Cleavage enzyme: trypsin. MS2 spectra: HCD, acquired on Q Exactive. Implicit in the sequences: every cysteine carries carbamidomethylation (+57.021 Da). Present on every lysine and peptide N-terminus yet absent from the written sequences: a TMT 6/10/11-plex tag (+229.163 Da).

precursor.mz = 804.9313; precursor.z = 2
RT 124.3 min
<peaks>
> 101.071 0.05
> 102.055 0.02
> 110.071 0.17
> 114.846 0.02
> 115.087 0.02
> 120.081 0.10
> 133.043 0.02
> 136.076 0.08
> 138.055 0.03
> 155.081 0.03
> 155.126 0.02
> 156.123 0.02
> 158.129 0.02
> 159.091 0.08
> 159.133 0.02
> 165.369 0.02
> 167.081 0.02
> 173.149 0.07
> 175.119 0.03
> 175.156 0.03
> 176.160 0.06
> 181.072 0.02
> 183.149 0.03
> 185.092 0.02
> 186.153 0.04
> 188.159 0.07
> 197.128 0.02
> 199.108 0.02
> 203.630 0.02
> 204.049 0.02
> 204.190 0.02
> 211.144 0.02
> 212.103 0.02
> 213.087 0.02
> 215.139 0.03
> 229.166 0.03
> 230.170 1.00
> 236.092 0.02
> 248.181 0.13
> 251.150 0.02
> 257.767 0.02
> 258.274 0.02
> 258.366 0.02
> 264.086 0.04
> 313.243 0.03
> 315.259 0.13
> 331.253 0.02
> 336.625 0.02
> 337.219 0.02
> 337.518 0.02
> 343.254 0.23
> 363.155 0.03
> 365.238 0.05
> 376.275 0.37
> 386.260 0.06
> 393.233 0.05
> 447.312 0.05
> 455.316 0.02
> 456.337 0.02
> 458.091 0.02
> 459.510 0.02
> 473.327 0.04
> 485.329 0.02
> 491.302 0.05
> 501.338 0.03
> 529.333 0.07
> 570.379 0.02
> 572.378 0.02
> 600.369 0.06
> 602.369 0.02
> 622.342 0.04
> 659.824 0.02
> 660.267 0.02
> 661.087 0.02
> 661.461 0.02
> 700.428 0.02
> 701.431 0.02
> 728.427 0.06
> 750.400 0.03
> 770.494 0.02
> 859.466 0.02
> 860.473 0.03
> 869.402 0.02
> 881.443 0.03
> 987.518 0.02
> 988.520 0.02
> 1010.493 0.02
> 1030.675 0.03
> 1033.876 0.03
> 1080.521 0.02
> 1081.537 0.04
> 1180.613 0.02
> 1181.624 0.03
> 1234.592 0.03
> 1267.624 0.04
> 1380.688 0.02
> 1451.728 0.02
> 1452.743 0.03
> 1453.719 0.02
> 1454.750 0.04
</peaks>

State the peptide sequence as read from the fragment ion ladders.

The uncharged mass of the precursor at m/z 804.9313 (2+) is 1607.848 Da.

The y ions, taken from the C-terminus, build up from water plus a proton (19.018):
y1 376.275: +357.257 = K(+229.16)
y2 491.302: +115.027 = D
y3 622.342: +131.040 = M
y4 750.400: +128.058 = Q
y5 881.443: +131.043 = M
Interval from the last y ion to the full peptide (MH+): 727.41 = a gap of unknown composition

Beginning at a proton (1.007), read the b ions from the N-terminus:
b1 343.254: +342.247 = L/I with the terminal +229.16
b2 529.333: +186.079 = W
b3 600.369: +71.036 = A
b4 728.427: +128.058 = Q
b5 859.466: +131.039 = M
b6 987.518: +128.052 = Q
Remainder from the last b ion to MH+ minus water: 603.33 = a gap of unknown composition

The peptide in the match is LWAQMQMDK, at 1607.857 Da by calculation. The ladders do not distinguish L from I.

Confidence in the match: high, 99%
Ion assignments: immonium Q = 101.071, immonium W = 159.091, whole tag = 230.170, a1 = 315.259, b1 = 343.254, y1 = 376.275, y2 = 491.302, a2 = 501.338, b2 = 529.333, a3 = 572.378, b3 = 600.369, y3 = 622.342, a4 = 700.428, b4 = 728.427, y4 = 750.400, b5 = 859.466, y5 = 881.443, b6 = 987.518